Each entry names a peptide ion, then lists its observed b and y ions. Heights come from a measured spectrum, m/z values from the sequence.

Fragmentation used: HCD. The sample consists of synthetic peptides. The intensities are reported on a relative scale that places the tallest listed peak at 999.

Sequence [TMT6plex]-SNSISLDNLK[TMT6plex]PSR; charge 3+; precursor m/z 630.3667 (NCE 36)
175.119,160 = y1+
317.202,70 = b1+
358.734,30 = y4++
359.204,210 = y3+
415.276,40 = y5++
431.245,60 = b2+
472.298,799 = y6++
518.277,180 = b3+
529.811,40 = y7++
586.353,30 = y8++
629.869,50 = y9++
631.361,999 = b4+
686.411,30 = y10++
716.462,60 = y4+
718.393,140 = b5+
729.927,30 = y11++
765.948,220 = b10++
786.949,50 = y12++
814.475,20 = b11++
829.546,20 = y5+
831.477,90 = b6+
857.991,130 = b12++
943.589,60 = y6+
946.504,360 = b7+
1058.616,60 = y7+
1060.547,70 = b8+
1171.700,20 = y8+
1173.631,40 = b9+
1258.732,70 = y9+
1371.816,10 = y10+

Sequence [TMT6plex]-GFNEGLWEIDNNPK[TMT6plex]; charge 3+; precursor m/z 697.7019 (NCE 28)
237.168,70 = y2++
294.189,20 = y3++
351.211,10 = y4++
376.276,110 = y1+
434.260,10 = b2+
465.266,20 = y6++
473.328,999 = y2+
529.788,10 = y7++
548.303,20 = b3+
587.371,130 = y3+
622.827,20 = y8++
677.346,50 = b4+
701.414,120 = y4+
734.367,140 = b5+
816.441,200 = y5+
829.423,20 = y12++
847.451,679 = b6+
929.525,90 = y6+
1033.530,170 = b7+
1058.568,40 = y7+
1162.573,200 = b8+
1275.657,50 = b9+
1390.684,20 = b10+
1504.727,10 = b11+

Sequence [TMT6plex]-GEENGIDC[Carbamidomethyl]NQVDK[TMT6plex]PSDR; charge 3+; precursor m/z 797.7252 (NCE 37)
175.119,999 = y1+
287.192,230 = b1+
290.146,80 = y2+
377.178,60 = y3+
416.248,799 = y5++
473.761,20 = y6++
474.231,490 = y4+
545.277,480 = b3+
587.325,20 = y8++
644.346,20 = y9++
659.320,509 = b4+
716.341,869 = b5+
724.362,50 = y10++
829.425,190 = b6+
831.489,390 = y5+
944.452,470 = b7+
946.516,110 = y6+
1045.584,40 = y7+
1104.483,50 = b8+
1109.028,20 = b16++
1173.642,20 = y8+
1218.526,90 = b9+
1287.685,20 = y9+
1346.584,30 = b10+
1447.716,30 = y10+
1560.680,50 = b12+
1562.743,40 = y11+

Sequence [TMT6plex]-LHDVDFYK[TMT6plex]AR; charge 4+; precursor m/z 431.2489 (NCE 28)
175.119,50 = y1+
240.660,500 = b2++
298.174,879 = b3++
302.211,30 = y3++
343.254,210 = b1+
347.708,120 = b4++
383.742,110 = y4++
405.221,250 = b5++
457.276,519 = y5++
460.580,40 = y9+++
478.756,20 = b6++
480.313,110 = b2+
492.947,40 = b8+++
514.790,999 = y6++
516.626,10 = b9+++
564.324,420 = y7++
595.340,130 = b3+
621.838,400 = y8++

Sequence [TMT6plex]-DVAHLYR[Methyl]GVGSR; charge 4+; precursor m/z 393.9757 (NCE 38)
175.119,160 = y1+
262.151,20 = y2+
319.172,130 = y3+
323.193,40 = y6++
326.684,100 = b4++
345.197,999 = b1+
353.533,170 = y9+++
377.212,20 = y10+++
383.226,20 = b5++
404.725,400 = y7++
410.235,20 = y11+++
418.241,40 = y4+
444.266,809 = b2+
461.267,939 = y8++
475.262,340 = y5+
515.303,779 = b3+
529.796,250 = y9++
565.315,90 = y10++
614.849,20 = y11++
652.362,80 = b4+
765.446,50 = b5+

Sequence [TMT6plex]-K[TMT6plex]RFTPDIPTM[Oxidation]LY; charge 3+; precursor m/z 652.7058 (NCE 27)
182.081,90 = y1+
295.165,140 = y2+
442.201,30 = y3+
496.326,10 = b4++
602.366,410 = b6++
640.301,100 = y5+
658.908,579 = b7++
707.435,20 = b8++
753.385,30 = y6+
757.958,340 = b9++
831.476,999 = b10++
888.018,230 = b11++

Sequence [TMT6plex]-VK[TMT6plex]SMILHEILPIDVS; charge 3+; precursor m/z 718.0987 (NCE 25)
205.118,78 = y2+
530.282,353 = y5+
565.872,20 = b6++
634.402,78 = b7++
643.366,59 = y6+
698.923,235 = b8++
755.465,510 = b9++
812.007,999 = b10++
917.075,59 = b12++
974.589,235 = b13++

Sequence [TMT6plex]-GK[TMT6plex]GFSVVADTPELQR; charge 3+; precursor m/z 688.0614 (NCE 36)
175.119,410 = y1+
303.178,50 = y2+
351.239,120 = b3++
416.262,200 = y3+
424.773,280 = b4++
468.289,999 = b5++
517.824,809 = b6++
567.358,410 = b7++
602.876,190 = b8++
642.357,310 = y5+
660.390,819 = b9++
710.914,110 = b10++
743.405,849 = y6+
823.961,50 = b12++
858.432,180 = y7+
929.469,310 = y8+
935.571,130 = b5+
1028.537,160 = y9+
1133.708,60 = b7+

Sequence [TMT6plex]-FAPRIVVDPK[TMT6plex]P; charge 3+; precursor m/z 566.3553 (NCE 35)
116.071,20 = y1+
285.694,10 = y3++
351.218,70 = b4++
377.239,30 = b1+
448.276,60 = b2+
457.295,20 = b6++
473.328,90 = y2+
506.829,20 = b7++
564.342,999 = b8++
570.381,609 = y3+
660.914,10 = y10++
685.408,60 = y4+
784.477,20 = y5+
1127.677,40 = b8+

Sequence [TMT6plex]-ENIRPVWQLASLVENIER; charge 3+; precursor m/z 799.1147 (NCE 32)
175.119,999 = y1+
818.972,999 = b12++
933.028,999 = b14++
990.049,999 = b15++